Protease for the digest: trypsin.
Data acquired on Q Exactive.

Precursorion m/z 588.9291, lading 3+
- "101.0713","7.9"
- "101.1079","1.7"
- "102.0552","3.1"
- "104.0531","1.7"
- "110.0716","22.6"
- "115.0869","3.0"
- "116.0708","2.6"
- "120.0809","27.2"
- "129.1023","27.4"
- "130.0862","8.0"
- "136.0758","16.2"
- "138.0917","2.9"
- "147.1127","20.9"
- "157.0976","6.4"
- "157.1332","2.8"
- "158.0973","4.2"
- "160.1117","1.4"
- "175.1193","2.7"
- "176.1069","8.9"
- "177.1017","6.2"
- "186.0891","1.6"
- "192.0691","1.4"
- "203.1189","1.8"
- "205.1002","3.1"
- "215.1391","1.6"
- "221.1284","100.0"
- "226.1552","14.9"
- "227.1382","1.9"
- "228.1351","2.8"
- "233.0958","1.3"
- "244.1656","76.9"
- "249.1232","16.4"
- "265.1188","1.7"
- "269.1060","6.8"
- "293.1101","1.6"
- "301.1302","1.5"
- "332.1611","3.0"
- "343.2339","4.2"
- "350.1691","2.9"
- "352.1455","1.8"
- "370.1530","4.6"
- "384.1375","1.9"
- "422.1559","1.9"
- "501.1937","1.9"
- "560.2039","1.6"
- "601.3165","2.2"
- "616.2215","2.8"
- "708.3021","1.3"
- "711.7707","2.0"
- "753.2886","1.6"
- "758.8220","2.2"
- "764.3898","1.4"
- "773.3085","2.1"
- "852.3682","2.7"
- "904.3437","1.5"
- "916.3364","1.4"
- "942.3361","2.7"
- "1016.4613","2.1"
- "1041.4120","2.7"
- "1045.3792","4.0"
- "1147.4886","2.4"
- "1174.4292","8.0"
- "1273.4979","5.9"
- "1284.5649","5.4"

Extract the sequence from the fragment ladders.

Since the precursor at m/z 588.9291 has charge 3+, its neutral mass is 1763.765 Da.

y ions: C-terminus first, starting mass water plus a proton (19.018):
y1 147.1127: +128.0949 = K
y2 244.1656: +97.0529 = P
y3 343.2339: +99.0683 = V
y5 601.3165: +258.0826 = possibly E + E
y6 764.3898: +163.0733 = Y
y8 1016.4613: +252.0715 = a gap that fits D + H (order open)
y9 1147.4886: +131.0273 = M
y10 1284.5649: +137.0763 = H
The gap from the last y ion to the whole peptide (MH+) is 480.21, which corresponds to an unread stretch

b fragments, read from the N-terminus, starting with one proton (1.007):
b2 249.1232: +248.1159 = a gap that fits F + T (order open)
b3 350.1691: +101.0459 = T

Between the cleavages of b 350.1691 and y 1284.5649, by the precursor mass: 131.05 = M

Combined: <gap 248.1159>TMHM<gap 252.0715>Y<gap 258.0826>VPK. These steps give only the mass of each gap.

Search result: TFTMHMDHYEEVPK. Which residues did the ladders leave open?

Gap 248.1159 -> TF (248.116)
Gap 252.0715 -> DH (252.086)
Gap 258.0826 -> EE (258.085)
The whole peptide comes to 1763.765 Da, against 1763.765 measured.

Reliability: near certain, 99%
Identified fragments:
m/z 147.1127: y1
m/z 244.1656: y2
m/z 343.2339: y3
m/z 601.3165: y5
m/z 764.3898: y6
m/z 1016.4613: y8
m/z 1147.4886: y9
m/z 1284.5649: y10
m/z 708.3021: y11 2+
m/z 758.8220: y12 2+
m/z 249.1232: b2
m/z 350.1691: b3
m/z 501.1937: b8 2+
m/z 711.7707: b11 2+
m/z 129.1023: y1-H2O
m/z 130.0862: y1-NH3
m/z 226.1552: y2-H2O
m/z 227.1382: y2-NH3
m/z 332.1611: b3-H2O
m/z 221.1284: a2
m/z 205.1002: internal TM-CO
m/z 233.0958: internal TM
m/z 265.1188: internal YE-CO
m/z 269.1060: internal MH
m/z 293.1101: internal YE
m/z 301.1302: internal HY
m/z 370.1530: internal TMH
m/z 422.1559: internal YEE
m/z 101.1079: imm K
m/z 102.0552: imm E
m/z 104.0531: imm M
m/z 110.0716: imm H
m/z 120.0809: imm F
m/z 136.0758: imm Y